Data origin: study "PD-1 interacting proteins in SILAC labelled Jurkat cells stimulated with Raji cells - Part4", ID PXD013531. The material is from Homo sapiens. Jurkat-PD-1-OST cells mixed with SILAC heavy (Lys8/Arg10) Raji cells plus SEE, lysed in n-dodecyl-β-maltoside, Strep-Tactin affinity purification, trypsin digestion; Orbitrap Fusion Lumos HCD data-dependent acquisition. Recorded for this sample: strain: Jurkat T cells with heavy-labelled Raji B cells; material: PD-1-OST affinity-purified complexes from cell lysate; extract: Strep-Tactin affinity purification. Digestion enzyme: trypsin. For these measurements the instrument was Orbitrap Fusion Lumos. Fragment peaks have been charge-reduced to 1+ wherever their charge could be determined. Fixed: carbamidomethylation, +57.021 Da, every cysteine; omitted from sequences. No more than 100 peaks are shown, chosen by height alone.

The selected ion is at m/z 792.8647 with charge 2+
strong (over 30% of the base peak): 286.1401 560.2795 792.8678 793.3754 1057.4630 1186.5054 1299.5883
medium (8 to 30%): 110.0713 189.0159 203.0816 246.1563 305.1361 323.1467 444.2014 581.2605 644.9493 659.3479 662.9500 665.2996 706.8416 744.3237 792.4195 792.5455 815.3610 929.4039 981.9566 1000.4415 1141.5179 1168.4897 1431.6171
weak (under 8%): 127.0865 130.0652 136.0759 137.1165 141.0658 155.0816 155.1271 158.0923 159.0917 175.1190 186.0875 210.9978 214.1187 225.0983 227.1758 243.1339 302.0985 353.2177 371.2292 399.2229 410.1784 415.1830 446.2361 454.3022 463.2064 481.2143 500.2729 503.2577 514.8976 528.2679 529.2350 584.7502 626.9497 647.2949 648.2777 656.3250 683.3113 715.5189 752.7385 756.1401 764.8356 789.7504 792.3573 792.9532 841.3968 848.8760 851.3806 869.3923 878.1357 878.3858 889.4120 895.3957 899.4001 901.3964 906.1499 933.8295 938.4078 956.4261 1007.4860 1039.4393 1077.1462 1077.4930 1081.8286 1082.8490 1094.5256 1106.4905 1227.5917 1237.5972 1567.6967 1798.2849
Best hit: GDLLEGANAYHCEK(+8.01) (99%)
Modified residues: a heavy SILAC label on K14 | Molecular formula: C60[13C]6H101N17[15N]2O24S | Calculated mass: 1583.7130 Da | Intensity explained: 54% | Cleavages seen: 11 of 13 | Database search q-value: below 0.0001 | Stretches of unproven order: G1-D2, C12-E13
Interpreted peaks: y9 = 1057.4630, y10 = 1186.5054, prec^2 isotope = 793.3754, b3 = 286.1401, prec^2 = 792.8678, y11 = 1299.5883, y7 = 929.4039, imm H = 110.0713, y10-18 = 1168.4897, y4 = 581.2605, y5 = 744.3237, y3 = 444.2014, y8 = 1000.4415, y6 = 815.3610, y12^2 = 706.8416, internal AN-28 = 158.0923, b4 = 399.2229, internal LE = 243.1339, a4 = 371.2292, y10-18^2 = 584.7502, y1 = 155.1271, internal AN = 186.0875, b5 = 528.2679, imm Y = 136.0759, y9^2 = 529.2350, a5 = 500.2729, y1-18 = 137.1165, b7 = 656.3250, internal LL = 227.1758